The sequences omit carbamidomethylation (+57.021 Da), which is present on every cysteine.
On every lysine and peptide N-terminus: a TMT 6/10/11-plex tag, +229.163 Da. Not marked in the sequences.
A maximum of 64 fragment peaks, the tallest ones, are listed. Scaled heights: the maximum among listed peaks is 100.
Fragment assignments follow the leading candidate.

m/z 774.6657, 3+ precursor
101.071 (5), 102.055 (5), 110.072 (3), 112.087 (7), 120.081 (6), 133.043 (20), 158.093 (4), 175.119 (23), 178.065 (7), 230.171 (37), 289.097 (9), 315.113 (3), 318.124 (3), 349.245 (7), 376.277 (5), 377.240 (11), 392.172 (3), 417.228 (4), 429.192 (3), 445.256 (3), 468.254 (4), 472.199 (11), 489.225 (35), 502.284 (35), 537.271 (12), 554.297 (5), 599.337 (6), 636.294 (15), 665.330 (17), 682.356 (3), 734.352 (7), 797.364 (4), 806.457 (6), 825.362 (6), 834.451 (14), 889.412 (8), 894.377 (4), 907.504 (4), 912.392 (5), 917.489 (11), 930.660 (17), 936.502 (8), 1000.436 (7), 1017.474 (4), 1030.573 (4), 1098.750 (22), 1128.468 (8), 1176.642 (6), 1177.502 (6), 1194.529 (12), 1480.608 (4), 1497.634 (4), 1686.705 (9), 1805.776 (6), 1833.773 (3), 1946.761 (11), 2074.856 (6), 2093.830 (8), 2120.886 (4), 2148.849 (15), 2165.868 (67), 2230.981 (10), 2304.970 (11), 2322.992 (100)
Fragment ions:
- y1 +R, 175.119
- y3 +GC, 392.172
- y4 +P, 489.225
- y5 +F, 636.294
- y9, 1194.529
- y12 +SSE, 1497.634
- b1 +F, 377.240
- b2 +C, 537.271
- b3 +Q, 665.330
- b4 +C, 825.362
- b5 +S, 912.392
- b7 +SE, 1128.468
- b11, 1686.705
- b12 +F, 1833.773
- y1-NH3, 158.093
- y2-NH3, 318.124
- y4-NH3, 472.199
- y7-NH3, 889.412
- y8-NH3, 1017.474
- y9-NH3, 1177.502
- y12-NH3, 1480.608
- b5-H2O, 894.377
- a1, 349.245
- a4, 797.364
- a12, 1805.776
- internal-PGC, 315.113
- immonium Q, 101.071
- immonium E, 102.055
- immonium R-NH3, 112.087
- immonium F, 120.081
- immonium C(cam), 133.043
- whole tag, 230.171
Peptide matches:
#1 FCQCSSECQNRFPGCR, very high, 99%
Molecular formula: C90[13C]4H145N30[15N]O30S4
Error: -0.4 ppm
Bonds covered: 10 of 15
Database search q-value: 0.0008
Species: Homo sapiens
Precursor neutral mass: 2320.975 Da
Order taken from the database: S6-E7, C8-R11, G14-C15

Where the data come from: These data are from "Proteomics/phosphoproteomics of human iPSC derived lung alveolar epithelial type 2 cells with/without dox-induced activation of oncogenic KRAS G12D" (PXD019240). The sample under study is from Homo sapiens. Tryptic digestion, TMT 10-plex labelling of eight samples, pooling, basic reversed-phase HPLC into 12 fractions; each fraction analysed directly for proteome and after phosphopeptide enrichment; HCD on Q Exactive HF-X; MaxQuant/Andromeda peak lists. Conditions of this sample: strain: iPSC line with NKX2-1 GFP and SFTPC tdTomato reporters; material: iPSC-derived alveolar epithelial type 2 cells; genotype: doxycycline-inducible KRAS G12D in AAVS1; extract: whole proteome; tmt mix: doxycycline vs vehicle. Digest: trypsin. MS instrument: Q Exactive HF-X. Fragment peaks have been charge-reduced to 1+ wherever their charge could be determined.